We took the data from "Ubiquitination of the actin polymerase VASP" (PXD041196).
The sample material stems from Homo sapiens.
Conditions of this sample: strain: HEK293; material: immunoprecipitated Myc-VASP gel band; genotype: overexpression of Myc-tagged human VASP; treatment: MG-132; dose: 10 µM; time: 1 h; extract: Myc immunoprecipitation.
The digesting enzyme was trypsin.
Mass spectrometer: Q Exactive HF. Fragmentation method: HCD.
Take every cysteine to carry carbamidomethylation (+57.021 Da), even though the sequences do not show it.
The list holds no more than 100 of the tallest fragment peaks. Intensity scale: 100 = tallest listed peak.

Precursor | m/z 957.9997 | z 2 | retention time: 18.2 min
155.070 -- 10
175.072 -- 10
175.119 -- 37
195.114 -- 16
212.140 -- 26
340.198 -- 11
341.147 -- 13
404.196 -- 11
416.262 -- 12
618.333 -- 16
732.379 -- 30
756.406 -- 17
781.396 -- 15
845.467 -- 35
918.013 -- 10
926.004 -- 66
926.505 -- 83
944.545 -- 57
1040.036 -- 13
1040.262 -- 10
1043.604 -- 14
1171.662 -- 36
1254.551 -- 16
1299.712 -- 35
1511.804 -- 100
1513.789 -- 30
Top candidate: KM[Oxidation]QPDQQVVINCAIVR
Probability: 99%
Alternative assignments: -
Modified residues: oxidation on M2; Formula: C80H139N25O25S2; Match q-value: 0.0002
Identified fragments: y13 at 1511.80, precursor-CH4SO²⁺ 13C at 926.51, precursor-CH4SO²⁺ at 926.00, y8 at 944.55, y1 at 175.12, y10 at 1171.66, y11 at 1299.71, y7 at 845.47, y6 at 732.38, b2-CH4SO at 212.14, y13²⁺ at 756.41, y5 at 618.33, y9 at 1043.60, internal-QPD at 341.15, b3-CH4SO at 340.20, b3 at 404.20